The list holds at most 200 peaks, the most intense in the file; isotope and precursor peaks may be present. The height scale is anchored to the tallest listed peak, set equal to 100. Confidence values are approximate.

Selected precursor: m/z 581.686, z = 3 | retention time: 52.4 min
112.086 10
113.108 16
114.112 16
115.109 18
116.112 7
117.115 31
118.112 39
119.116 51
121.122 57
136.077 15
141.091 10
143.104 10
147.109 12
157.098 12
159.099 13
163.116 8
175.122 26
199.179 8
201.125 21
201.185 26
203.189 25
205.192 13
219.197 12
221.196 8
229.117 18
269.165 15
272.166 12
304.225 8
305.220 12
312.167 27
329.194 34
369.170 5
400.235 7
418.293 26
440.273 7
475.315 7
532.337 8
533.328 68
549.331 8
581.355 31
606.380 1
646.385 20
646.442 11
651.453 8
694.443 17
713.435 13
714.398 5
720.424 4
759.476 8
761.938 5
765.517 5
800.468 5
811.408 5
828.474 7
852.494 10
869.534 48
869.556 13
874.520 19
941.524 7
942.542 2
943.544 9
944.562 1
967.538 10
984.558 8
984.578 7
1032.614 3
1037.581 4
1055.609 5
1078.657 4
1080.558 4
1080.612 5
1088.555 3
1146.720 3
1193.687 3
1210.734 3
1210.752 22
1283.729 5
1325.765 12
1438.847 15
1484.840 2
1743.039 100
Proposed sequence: (itraq8)-IDILDSALLRPGR
P(correct): 0.99
Calculated mass: 1742.0357 Da
Bond coverage: 7 of 12
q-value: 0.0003
Protein match: 26S proteasome regulatory subunit 8 (PSMC5, P62195)
Residues: 298-310
Residues the ladder does not order: S6-R10, P11-G12
Fragment annotation:
* 175.122 = y1
* 329.194 = y3
* 869.534 = y8
* 984.558 = y9
* 549.331 = y10^2
* 1210.734 = y11
* 1325.765 = y12
* 418.293 = b1
* 533.328 = b2
* 874.520 = b5
* 312.167 = y3-NH3
* 694.443 = y6-NH3
* 852.494 = y8-NH3
* 967.538 = y9-NH3
* 1080.612 = y10-NH3
* 1193.687 = y11-NH3
* 943.544 = b6-H2O
* 112.086 = Imm-R-NH3
* 113.108 = tag reporter
* 114.112 = tag reporter
* 115.109 = tag reporter
* 116.112 = tag reporter
* 117.115 = tag reporter
* 118.112 = tag reporter
* 119.116 = tag reporter
* 121.122 = tag reporter

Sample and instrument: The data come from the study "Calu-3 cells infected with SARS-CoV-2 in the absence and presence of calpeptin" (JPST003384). The sample was prepared from Homo sapiens. Sample conditions: strain: Calu-3; material: cells. Proteins were digested with trypsin. Instrument used: TripleTOF 5600.